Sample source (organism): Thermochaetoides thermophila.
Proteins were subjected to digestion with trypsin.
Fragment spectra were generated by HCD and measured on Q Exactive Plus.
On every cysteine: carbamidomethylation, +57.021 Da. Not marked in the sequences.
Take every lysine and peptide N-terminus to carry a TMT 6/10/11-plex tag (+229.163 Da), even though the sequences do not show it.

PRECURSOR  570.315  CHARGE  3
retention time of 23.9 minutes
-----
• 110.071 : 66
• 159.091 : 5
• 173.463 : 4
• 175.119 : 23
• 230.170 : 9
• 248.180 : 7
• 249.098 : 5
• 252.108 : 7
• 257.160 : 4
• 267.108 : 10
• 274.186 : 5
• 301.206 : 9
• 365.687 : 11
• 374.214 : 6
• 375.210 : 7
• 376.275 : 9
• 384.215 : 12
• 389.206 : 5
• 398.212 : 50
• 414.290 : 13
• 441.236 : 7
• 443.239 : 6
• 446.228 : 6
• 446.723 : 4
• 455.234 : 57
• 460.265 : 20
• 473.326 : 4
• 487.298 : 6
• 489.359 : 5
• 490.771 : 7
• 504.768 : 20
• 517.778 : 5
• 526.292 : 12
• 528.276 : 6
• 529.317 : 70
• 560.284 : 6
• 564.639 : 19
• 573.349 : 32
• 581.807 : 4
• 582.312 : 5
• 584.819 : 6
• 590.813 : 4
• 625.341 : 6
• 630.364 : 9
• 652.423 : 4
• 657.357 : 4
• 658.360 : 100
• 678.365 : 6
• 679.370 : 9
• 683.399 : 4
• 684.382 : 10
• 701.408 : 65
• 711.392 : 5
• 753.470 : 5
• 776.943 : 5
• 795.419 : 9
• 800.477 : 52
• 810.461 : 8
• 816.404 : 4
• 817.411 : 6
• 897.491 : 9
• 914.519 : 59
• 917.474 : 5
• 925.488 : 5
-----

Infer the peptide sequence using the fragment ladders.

In neutral form, the 3+ precursor at m/z 570.315 has a mass of 1707.923 Da.

y series from the C-terminal end, starting value H2O + H+ (19.018):
y1 175.119: +156.101 = R
y2 274.186: +99.067 = V
y3 460.265: +186.079 = W
y4 573.349: +113.084 = L/I
y5 701.408: +128.059 = Q
y6 800.477: +99.069 = V
y7 914.519: +114.042 = N
From: last y ion; to: whole peptide (MH+); difference: 794.41 = residues left unassigned

b series, read from the N-terminus, beginning at a proton (1.007):
b1 301.206: +300.199 = A with the terminal +229.16
b2 414.290: +113.084 = L/I
b3 529.317: +115.027 = possibly D
b4 658.360: +129.043 = E
b5 795.419: +137.059 = H

Partial sequence: AL[115.027 Da]EHNVQLWVR. Any L could be I.

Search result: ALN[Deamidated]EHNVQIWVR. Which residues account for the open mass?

Gap 115.027 -> N[Deamidated] (115.027)
The peptide's calculated mass is 1707.926 Da.

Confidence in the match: secure
Labelled peaks: 110.071 imm H | 159.091 imm W | 175.119 y1 | 230.170 intact tag | 249.098 internal EH-H2O | 252.108 internal HN | 257.160 y2-NH3 | 267.108 internal EH | 274.186 y2 | 301.206 b1 | 389.206 b5-H2O++ | 398.212 b5++ | 414.290 b2 | 443.239 y3-NH3 | 446.228 b6-H2O++ | 446.723 b6-NH3++ | 455.234 b6++ | 460.265 y3 | 504.768 b7++ | 517.778 y8-NH3++ | 526.292 y8++ | 529.317 b3 | 560.284 b8-NH3++ | 564.639 precursor-NH3+++ | 573.349 y4 | 581.807 y9-H2O++ | 582.312 y9-H2O++ isotope | 590.813 y9++ | 625.341 b9++ | 630.364 a4 | 658.360 b4 | 684.382 y5-NH3 | 701.408 y5 | 795.419 b5 | 800.477 y6 | 897.491 y7-NH3 | 914.519 y7